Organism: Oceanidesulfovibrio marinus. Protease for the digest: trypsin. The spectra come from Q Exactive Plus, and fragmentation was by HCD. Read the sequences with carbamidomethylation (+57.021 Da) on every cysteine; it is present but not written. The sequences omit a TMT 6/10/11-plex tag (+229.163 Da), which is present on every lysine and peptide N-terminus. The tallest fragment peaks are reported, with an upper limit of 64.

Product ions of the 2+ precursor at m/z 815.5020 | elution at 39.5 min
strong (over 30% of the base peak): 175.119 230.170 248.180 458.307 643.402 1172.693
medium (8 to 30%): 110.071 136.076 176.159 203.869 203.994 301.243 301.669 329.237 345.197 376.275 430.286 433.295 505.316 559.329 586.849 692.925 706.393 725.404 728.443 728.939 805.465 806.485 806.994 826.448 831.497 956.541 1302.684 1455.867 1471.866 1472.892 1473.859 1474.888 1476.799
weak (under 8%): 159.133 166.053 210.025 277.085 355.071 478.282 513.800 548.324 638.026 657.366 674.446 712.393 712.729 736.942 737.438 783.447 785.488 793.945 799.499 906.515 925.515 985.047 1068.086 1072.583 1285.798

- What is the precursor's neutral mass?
  By the relation M = (m/z − 1.00728) × 2, M is 1628.989 Da.

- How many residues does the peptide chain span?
  Its length is 10 residues.

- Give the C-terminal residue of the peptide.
  Arginine (R).

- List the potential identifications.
  1. DKEILDIVAR | 99%

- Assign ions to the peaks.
  y(4) at 458.307 | intact tag at 230.170 | y(1) at 175.119 | b(6) at 1172.693 | b(8)(2+) at 692.925 | parent-17(2+) at 806.994 | b(6)(2+) at 586.849 | b(1) at 345.197 | b(9)(2+) M+1 at 728.939 | b(9)(2+) at 728.443 | b(9) at 1455.867 | b(3) at 831.497 | y(7) at 799.499

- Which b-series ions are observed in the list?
  b1, b3, b6, b8 and b9.